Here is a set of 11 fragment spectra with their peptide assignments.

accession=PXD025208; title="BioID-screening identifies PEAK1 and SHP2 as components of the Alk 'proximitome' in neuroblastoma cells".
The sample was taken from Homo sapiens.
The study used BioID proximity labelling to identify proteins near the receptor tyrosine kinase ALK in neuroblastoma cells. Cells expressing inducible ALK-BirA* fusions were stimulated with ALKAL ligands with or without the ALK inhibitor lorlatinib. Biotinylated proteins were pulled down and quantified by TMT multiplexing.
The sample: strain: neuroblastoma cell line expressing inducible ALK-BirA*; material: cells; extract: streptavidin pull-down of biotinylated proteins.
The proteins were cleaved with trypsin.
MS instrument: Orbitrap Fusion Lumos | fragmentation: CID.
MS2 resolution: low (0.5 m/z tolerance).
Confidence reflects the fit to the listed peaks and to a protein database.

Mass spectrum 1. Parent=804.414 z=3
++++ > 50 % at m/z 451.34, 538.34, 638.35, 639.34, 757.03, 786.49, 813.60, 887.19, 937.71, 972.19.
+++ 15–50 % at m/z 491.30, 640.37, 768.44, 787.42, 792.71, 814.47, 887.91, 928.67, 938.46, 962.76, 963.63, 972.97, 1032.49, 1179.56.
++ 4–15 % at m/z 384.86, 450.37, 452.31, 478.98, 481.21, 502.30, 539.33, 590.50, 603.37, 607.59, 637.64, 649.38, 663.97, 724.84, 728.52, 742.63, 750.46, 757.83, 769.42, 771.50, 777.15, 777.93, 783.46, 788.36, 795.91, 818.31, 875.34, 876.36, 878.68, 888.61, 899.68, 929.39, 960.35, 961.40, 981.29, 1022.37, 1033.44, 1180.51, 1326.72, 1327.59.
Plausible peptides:
1) [TMTpro]-WM[Oxidation]PPEAFM[Oxidation]EGIFTSK[TMTpro] (99%)
Bonds covered: 12 of 14
Fragment assignments:
y1+ 451.34
y2+ 538.34
y3+ 639.34
y4+ 786.49
y5+ 899.68
y5++ 450.37
y6++ 478.98
y13++ 887.91
b1+ 491.30
b2+ 638.35
b5+ 961.40
b6+ 1032.49
b7+ 1179.56
b7++ 590.50
b8+ 1326.72
b8++ 663.97
b9++ 728.52
b10++ 757.03
b11++ 813.60
b12++ 887.19
b13++ 937.71
b14++ 981.29
y4-H2O+ 768.44
b13-H2O++ 928.67
b14-H2O++ 972.19
y1+ 13C 452.31
y2+ 13C 539.33
y3+ 13C 640.37
y4+ 13C 787.42
b6+ 13C 1033.44
b7+ 13C 1180.51
b8+ 13C 1327.59

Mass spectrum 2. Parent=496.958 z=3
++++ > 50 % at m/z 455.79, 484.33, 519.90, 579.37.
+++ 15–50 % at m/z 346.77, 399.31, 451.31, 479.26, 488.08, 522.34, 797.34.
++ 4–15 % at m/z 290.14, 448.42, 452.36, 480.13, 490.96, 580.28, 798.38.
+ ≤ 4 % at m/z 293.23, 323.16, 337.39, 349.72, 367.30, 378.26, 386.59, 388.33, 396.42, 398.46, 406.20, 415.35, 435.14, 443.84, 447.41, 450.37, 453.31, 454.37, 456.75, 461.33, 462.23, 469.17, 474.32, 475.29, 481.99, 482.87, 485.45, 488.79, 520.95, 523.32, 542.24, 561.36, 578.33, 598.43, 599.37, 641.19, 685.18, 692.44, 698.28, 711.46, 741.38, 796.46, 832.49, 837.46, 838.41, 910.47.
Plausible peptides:
1) [TMTpro]-MMMVLGAK[TMTpro] (99%)
Bonds covered: 5 of 7
Fragment assignments:
y1+ 451.31
y2+ 522.34
y3+ 579.37
y3++ 290.14
y4+ 692.44
y4++ 346.77
b3+ 698.28
b4+ 797.34
b4++ 399.31
b5++ 455.79
b6++ 484.33
b7++ 519.90
y3-H2O+ 561.36
y1+ 13C 452.36
y2+ 13C 523.32
y3+ 13C 580.28
b4+ 13C 798.38

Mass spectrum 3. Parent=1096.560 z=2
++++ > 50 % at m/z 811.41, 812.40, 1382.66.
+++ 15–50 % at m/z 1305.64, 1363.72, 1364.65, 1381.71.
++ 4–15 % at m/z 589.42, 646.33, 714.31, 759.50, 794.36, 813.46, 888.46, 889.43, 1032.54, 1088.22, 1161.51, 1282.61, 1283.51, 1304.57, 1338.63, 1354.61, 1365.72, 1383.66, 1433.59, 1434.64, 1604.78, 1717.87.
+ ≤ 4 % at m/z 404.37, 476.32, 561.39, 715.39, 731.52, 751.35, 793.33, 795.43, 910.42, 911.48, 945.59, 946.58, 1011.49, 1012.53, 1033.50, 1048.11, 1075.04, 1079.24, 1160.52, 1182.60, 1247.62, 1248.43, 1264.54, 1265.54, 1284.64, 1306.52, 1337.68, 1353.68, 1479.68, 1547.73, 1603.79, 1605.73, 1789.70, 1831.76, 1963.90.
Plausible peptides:
1) [TMTpro]-GNLGLEGSC[Methylthio]TVPPNVATGR (99%)
Bonds covered: 12 of 18
Fragment assignments:
y4+ 404.37
y7+ 714.31
y8+ 811.41
y9+ 910.42
y10+ 1011.49
y11+ 1160.52
y12+ 1247.62
y13+ 1304.57
y14+ 1433.59
y16+ 1603.79
b2+ 476.32
b3+ 589.42
b4+ 646.33
b5+ 759.50
b6+ 888.46
b7+ 945.59
b8+ 1032.54
b10+ 1282.61
b11+ 1381.71
y8-H2O+ 793.33
y8-NH3+ 794.36
b10-H2O+ 1264.54
b10-NH3+ 1265.54
b11-H2O+ 1363.72
b11-NH3+ 1364.65
a3+ 561.39
a5+ 731.52
a11+ 1353.68
a13+ 1547.73
y7+ 13C 715.39
y8-NH3+ 13C 795.43
b7+ 13C 946.58
b8+ 13C 1033.50
y12+ 13C 1248.43
b11-NH3+ 13C 1365.72

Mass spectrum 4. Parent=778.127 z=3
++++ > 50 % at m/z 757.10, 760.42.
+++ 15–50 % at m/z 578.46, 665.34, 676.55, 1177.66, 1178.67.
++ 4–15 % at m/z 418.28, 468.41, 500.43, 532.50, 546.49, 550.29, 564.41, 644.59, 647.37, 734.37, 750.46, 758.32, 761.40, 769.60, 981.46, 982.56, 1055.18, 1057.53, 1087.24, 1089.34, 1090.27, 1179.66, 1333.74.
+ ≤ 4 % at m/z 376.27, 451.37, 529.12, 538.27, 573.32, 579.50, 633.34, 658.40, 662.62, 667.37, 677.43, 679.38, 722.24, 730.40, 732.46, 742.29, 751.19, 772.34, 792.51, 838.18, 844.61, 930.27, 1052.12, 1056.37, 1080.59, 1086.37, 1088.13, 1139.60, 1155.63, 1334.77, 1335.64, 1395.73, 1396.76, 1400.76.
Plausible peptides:
1) [TMTpro]-M[Oxidation]K[TMTpro]DGVPVPLIIAAGGGGR (90%)
Bonds covered: 6 of 17
Fragment assignments:
y8+ 658.40
y11+ 981.46
y12+ 1080.59
y13+ 1177.66
b3++ 500.43
b5+ 1155.63
b5++ 578.46
b7++ 676.55
b10++ 838.18
b12++ 930.27
y13+ 13C 1178.67

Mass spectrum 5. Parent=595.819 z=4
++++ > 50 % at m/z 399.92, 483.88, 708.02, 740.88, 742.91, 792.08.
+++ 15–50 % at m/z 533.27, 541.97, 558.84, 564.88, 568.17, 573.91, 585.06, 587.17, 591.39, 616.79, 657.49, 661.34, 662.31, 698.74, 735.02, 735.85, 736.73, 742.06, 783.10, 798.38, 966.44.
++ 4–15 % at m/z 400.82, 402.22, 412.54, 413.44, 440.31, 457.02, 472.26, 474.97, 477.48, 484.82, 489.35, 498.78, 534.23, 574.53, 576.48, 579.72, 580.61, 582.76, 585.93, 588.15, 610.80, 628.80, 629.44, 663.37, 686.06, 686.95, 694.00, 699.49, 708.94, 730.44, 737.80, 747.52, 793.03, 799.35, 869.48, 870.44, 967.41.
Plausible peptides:
1) [TMTpro]-SK[TMTpro]EESSGTPAHQMNLR (99%)
Bonds covered: 10 of 15
Fragment assignments:
y3+ 402.22
y4+ 533.27
y5+ 661.34
y6+ 798.38
y6++ 399.92
y7+ 869.48
y8+ 966.44
y8++ 483.88
b3++ 477.48
b4++ 541.97
b6++ 628.80
b7++ 657.49
b8++ 708.02
b10++ 792.08
b10-H2O++ 783.10
precursor-H2O++++ 591.39
y5+ 13C 662.31
y6+ 13C 799.35
y7+ 13C 870.44
y8+ 13C 967.41

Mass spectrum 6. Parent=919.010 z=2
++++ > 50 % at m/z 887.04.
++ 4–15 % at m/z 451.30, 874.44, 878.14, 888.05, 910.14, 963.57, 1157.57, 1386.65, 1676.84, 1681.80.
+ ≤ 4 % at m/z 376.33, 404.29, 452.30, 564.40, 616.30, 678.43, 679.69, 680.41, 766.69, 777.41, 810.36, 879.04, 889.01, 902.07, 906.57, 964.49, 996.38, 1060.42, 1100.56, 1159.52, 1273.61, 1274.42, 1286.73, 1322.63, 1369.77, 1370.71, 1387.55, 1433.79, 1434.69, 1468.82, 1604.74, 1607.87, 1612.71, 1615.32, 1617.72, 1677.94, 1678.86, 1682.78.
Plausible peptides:
1) [TMTpro]-VM[Oxidation]EGHGEVNIK[TMTpro] (99%)
Bonds covered: 7 of 10
Fragment assignments:
y1+ 451.30
y2+ 564.40
y3+ 678.43
y4+ 777.41
y6+ 963.57
y8+ 1157.57
y10+ 1433.79
b1+ 404.29
b3+ 680.41
b5+ 874.44
b7+ 1060.42
b8+ 1159.52
b9+ 1273.61
b10+ 1386.65
b10-NH3+ 1369.77
precursor-H2O++ 910.14
y1+ 13C 452.30
y6+ 13C 964.49
b9+ 13C 1274.42
b10-NH3+ 13C 1370.71
b10+ 13C 1387.55
y10+ 13C 1434.69

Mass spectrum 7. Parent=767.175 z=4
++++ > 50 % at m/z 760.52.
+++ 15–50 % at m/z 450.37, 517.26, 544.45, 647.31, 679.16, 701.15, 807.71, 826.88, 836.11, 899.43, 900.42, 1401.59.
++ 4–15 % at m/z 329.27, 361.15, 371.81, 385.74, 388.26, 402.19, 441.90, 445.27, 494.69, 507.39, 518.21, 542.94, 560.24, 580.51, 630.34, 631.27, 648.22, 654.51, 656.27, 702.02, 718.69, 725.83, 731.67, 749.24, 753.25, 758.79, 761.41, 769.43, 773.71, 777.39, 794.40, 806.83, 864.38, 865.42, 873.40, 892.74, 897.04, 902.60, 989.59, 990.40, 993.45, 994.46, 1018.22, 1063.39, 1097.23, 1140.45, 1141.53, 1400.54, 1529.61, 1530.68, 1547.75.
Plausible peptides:
1) [TMTpro]-SPASIEVVK[TMTpro]PM[Oxidation]EAASAILSQADAR (90%)
Bonds covered: 7 of 23
Fragment assignments:
y3+ 361.15
y8+ 873.40
y14++ 725.83
y21+++ 836.11
b6++ 445.27
b8++ 544.45
b14++ 1018.22
b16++ 1097.23
y5+ or b3+ 560.24
y6-NH3+ or b4-NH3+ 630.34
y6+ or b4+ 647.31
y7+ or b5+ 760.52

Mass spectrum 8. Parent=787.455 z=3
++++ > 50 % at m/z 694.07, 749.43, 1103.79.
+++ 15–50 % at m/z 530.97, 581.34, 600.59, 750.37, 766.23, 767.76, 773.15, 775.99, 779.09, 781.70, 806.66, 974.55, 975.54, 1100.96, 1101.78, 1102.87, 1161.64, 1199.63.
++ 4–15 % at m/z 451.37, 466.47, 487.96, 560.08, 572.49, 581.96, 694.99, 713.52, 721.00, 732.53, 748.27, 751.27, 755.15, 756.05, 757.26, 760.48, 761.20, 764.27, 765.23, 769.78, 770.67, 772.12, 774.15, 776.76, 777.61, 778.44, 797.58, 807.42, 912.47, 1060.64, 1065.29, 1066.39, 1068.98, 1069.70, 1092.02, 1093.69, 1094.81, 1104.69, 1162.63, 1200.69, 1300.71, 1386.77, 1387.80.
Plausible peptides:
1) [TMTpro]-K[TMTpro]GHETPQPQPNSK[TMTpro] (99%)
Bonds covered: 7 of 12
Fragment assignments:
y1+ 451.37
y4+ 749.43
y6+ 974.55
y6++ 487.96
y8+ 1199.63
y8++ 600.59
y9+ 1300.71
b3++ 466.47
b4+ 1060.64
b4++ 530.97
b5+ 1161.64
b5++ 581.34
b7+ 1386.77
b7++ 694.07
b9++ 806.66
b11++ 912.47
b9-H2O++ 797.58
precursor-H2O+++ 781.70
y4+ 13C 750.37
y6+ 13C 975.54
b5+ 13C 1162.63
y8+ 13C 1200.69
b7+ 13C 1387.80

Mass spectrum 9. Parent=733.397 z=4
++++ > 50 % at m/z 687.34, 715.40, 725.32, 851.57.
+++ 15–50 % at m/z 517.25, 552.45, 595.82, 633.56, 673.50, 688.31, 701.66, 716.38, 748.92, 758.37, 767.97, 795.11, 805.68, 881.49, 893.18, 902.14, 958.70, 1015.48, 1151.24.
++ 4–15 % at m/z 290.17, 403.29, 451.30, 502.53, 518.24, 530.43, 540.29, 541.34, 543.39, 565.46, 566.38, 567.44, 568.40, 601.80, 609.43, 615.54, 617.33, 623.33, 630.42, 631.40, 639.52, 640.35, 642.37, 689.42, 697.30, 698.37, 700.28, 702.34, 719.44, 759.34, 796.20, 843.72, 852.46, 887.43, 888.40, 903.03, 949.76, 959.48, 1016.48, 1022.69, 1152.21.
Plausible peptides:
1) [TMTpro]-RVEESVVNQGWITLQEAGINLDR (99%)
Bonds covered: 14 of 22
Fragment assignments:
y2+ 290.17
y3+ 403.29
y4+ 517.25
y5+ 630.42
y6+ 687.34
y7+ 758.37
y8+ 887.43
y9+ 1015.48
y11++ 615.54
b7++ 552.45
b8++ 609.43
b9++ 673.50
b11++ 795.11
b12++ 851.57
b13++ 902.14
b14++ 958.70
b15++ 1022.69
b18++ 1151.24
b13-H2O++ 893.18
y4+ 13C 518.24
y5+ 13C 631.40
y6+ 13C 688.31
y7+ 13C 759.34
y9+ 13C 1016.48

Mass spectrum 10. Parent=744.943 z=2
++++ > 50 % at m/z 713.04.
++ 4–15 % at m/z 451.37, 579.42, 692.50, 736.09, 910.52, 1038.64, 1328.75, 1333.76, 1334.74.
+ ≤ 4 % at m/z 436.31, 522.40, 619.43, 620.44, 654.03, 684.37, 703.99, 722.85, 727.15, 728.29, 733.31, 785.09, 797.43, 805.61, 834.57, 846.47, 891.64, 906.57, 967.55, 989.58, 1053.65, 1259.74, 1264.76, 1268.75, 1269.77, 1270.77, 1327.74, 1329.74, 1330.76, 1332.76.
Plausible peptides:
1) [TMTpro]-MM[Oxidation]TILGAK[TMTpro] (95%)
Bonds covered: 5 of 7
Fragment assignments:
y1+ 451.37
y2+ 522.40
y3+ 579.42
y4+ 692.50
y7+ 1053.65
b1+ 436.31
b4+ 797.43
b5+ 910.52
b6+ 967.55
b7+ 1038.64
precursor-H2O++ 736.09

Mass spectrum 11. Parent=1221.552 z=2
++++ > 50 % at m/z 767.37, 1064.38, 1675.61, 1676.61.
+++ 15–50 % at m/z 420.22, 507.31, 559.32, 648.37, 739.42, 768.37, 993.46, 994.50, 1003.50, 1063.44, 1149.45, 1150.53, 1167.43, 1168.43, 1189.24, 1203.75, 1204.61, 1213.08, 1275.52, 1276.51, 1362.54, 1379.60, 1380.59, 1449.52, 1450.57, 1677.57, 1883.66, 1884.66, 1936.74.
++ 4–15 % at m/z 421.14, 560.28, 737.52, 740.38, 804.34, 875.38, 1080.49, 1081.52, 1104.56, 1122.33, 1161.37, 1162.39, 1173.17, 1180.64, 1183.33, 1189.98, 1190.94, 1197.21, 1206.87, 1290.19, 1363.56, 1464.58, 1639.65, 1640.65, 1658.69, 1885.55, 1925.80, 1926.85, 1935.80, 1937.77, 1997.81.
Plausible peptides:
1) [TMTpro]-DSPYPESSPDMEEDLSPSR (99%)
Bonds covered: 9 of 18
Fragment assignments:
y5+ 559.32
y9+ 1063.44
y11+ 1275.52
y12+ 1362.54
y13+ 1449.52
y15+ 1675.61
y17+ 1935.80
b1+ 420.22
b2+ 507.31
b4+ 767.37
b6+ 993.46
b7+ 1080.49
b8+ 1167.43
b10+ 1379.60
b12+ 1639.65
b14+ 1883.66
y10-NH3+ 1161.37
y15-NH3+ 1658.69
b8-H2O+ 1149.45
b8-NH3+ 1150.53
a4+ 739.42
b1+ 13C 421.14
y5+ 13C 560.28
b4+ 13C 768.37
b7+ 13C 1081.52
b8+ 13C 1168.43
y12+ 13C 1363.56